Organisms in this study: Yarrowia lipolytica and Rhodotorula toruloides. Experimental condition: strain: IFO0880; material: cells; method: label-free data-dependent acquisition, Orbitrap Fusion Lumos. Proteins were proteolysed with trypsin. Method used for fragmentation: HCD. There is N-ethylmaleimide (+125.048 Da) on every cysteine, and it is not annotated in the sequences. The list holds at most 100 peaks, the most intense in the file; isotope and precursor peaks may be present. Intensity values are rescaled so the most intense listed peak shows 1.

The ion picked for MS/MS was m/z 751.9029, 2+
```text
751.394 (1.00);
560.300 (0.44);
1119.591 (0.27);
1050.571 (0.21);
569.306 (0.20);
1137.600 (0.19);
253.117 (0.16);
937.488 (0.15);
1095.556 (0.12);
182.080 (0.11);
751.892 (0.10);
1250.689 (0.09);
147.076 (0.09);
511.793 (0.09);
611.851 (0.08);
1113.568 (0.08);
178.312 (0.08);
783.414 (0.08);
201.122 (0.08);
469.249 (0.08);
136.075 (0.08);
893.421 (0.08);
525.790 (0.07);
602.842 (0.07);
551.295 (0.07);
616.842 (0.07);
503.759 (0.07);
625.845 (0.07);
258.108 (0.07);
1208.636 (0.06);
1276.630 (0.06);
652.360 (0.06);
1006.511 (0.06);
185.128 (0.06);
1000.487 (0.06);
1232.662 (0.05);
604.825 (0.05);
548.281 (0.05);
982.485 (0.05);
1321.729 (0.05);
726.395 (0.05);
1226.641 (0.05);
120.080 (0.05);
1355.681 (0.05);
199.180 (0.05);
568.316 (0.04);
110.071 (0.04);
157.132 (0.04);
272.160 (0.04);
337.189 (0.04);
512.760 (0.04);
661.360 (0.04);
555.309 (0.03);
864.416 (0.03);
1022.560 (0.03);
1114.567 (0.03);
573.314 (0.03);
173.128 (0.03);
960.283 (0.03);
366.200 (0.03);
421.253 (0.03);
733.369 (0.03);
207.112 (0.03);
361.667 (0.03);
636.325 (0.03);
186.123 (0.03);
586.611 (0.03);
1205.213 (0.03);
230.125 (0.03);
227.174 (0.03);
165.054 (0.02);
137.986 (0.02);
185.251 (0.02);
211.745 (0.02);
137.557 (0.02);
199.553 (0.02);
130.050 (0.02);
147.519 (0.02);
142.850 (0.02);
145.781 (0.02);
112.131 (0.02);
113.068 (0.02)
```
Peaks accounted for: 182.080 y1 +Y, 253.117 y2 +A, 366.200 y3 +L, 1276.630 y13, 227.174 b2 +LL, 421.253 b4 +GH, 568.316 b5 +F, 726.395 b7 +GT, 783.414 b8 +G, 937.488 b10 +PG, 469.249 b10^2+, 1050.571 b11 +L, 525.790 b11^2+, 1137.600 b12 +S, 569.306 b12^2+, 1250.689 b13 +L, 625.845 b13^2+, 1321.729 b14 +A, 661.360 b14^2+, 1119.591 b12-H2O, 560.300 b12-H2O^2+, 1232.662 b13-H2O, 616.842 b13-H2O^2+, 652.360 b14-H2O^2+, 199.180 a2, 157.132 internal-LA-CO, 173.128 internal-LS-CO, 185.128 internal-LA, 201.122 internal-LS, 272.160 internal-SLA, 110.071 imm H, 120.080 imm F, 136.075 imm Y
Best match: LLGHFGTGPGLSLAY 99%
Measured neutral mass: 1501.791 Da
Termini: one end was not made by the enzyme
Order not fixed by the main ion series: G3-H4, G6-T7, P9-G10